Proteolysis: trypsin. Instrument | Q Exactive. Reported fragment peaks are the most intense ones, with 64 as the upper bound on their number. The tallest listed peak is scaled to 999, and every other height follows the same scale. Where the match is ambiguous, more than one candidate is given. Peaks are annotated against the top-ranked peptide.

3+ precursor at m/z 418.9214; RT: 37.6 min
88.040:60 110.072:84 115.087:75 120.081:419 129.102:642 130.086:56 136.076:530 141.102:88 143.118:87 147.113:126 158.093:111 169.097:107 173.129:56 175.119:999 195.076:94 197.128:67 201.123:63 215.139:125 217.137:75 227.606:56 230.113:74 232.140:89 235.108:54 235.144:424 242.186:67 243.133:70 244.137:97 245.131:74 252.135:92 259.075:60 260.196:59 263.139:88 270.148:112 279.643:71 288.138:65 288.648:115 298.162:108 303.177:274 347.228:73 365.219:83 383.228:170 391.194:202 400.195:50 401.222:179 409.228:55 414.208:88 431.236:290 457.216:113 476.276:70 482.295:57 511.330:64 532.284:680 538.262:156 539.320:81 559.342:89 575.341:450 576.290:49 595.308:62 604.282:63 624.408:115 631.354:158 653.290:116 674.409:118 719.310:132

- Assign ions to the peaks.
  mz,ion
158.093,y1-NH3+
175.119,y1+
197.128,b4-NH3++
232.140,y2+
242.186,b2+
303.177,y3+
383.228,int(PATL)
414.208,y4-NH3+
431.236,y4+
482.295,int(PATLV)
532.284,y5+
624.408,b6+
631.354,y6+

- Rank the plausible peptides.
  1. LKPATLVTQAGR | 99%

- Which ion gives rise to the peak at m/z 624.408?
  m/z 624.408 = b6+; the first 6 residues (LKPATL), charge 1+.

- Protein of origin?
  Cystathionine beta-lyase (metC, A0ABX6EDY7, Methylocystis rosea), residues 12 to 23.

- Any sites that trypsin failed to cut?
  Missed cleavages: none.